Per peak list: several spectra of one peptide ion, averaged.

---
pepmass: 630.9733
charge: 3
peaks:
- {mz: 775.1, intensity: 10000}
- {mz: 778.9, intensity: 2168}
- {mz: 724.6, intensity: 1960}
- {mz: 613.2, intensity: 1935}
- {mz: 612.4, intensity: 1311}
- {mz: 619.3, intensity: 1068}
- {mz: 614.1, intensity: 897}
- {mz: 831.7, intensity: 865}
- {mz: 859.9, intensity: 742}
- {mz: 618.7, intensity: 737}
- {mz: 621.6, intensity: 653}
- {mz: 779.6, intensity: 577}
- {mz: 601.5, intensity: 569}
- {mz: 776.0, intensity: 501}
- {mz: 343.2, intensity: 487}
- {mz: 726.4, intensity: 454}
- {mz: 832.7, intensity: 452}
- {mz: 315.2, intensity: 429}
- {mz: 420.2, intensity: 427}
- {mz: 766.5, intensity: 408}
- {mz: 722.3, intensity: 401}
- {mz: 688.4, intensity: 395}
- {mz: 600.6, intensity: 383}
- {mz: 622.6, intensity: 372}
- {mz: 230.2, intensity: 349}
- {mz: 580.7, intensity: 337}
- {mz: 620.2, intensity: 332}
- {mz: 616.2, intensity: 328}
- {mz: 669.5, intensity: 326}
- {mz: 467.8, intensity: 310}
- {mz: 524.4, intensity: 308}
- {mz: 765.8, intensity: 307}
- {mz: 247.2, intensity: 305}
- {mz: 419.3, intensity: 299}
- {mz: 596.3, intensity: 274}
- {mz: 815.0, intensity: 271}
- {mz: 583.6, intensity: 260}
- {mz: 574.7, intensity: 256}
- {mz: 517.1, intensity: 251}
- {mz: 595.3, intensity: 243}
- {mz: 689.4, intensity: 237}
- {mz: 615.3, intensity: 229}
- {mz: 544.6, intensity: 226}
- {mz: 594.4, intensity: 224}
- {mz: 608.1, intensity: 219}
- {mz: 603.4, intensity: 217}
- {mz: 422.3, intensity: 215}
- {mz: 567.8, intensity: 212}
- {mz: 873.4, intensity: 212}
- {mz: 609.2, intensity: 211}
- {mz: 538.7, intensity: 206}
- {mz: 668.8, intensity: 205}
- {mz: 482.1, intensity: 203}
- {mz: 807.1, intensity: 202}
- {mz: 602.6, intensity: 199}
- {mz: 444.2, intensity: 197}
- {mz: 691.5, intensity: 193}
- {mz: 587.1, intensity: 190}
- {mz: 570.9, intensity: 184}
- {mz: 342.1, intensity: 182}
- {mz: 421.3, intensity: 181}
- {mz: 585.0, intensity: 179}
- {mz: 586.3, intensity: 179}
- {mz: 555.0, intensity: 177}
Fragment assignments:
775.1,y(12)^2
724.6,y(11)^2
613.2,b(6)-NH3
612.4,b(11)^2 or b(6)-H2O
614.1,b(6)-NH3+i
831.7,y(13)^2
343.2,b(4)
230.2,b(3)
524.4,y(8)^2
422.3,y(3)
Best candidate: DGGITWTLLHEMDFQK [high, 99%]
Mods: none | Bond coverage: 5 of 15 | Source protein: Reelin (Reln, P58751) | Location: 2984-2999 | Organism: Rattus norvegicus

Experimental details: Organism(s): Rattus norvegicus. Ion dissociation was performed by CID. Fragment tolerance: 0.5 m/z.